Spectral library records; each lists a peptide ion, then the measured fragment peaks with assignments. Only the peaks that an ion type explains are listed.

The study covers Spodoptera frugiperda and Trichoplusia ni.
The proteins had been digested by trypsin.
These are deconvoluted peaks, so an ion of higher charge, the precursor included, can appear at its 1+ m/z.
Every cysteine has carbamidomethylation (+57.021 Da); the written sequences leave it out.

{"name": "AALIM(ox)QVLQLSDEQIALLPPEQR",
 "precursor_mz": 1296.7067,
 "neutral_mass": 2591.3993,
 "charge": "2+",
 "data": [[175.119, 5, "y1"], [256.166, 4, "b3"], [261.125, 1, "internal IM(ox)"], [276.101, 4, "internal M(ox)Q"], [303.177, 10, "y2"], [369.249, 2, "b4"], [375.168, 3, "internal M(ox)QV"], [389.184, 1, "internal IM(ox)Q"], [516.283, 2, "b5"], [529.271, 3, "y4"], [608.312, 1, "y5-H2O"], [609.300, 7, "y5-NH3"], [626.325, 100, "y5"], [644.345, 2, "b6"], [679.410, 2, "b7-CH4SO"], [726.384, 2, "b7-NH3"], [739.410, 14, "y6"], [743.412, 6, "b7"], [792.500, 1, "b8-CH4SO"], [852.495, 4, "y7"], [856.498, 3, "b8"], [923.530, 7, "y8"], [984.554, 3, "b9"], [1036.619, 1, "y9"], [1097.634, 4, "b10"], [1293.702, 2, "y11"], [1408.743, 1, "y12"], [1495.779, 10, "y13"], [1608.854, 5, "y14"], [1719.894, 1, "y15-NH3"], [1736.902, 2, "y15"], [1849.997, 3, "y16"]]}
Match probability: 0.99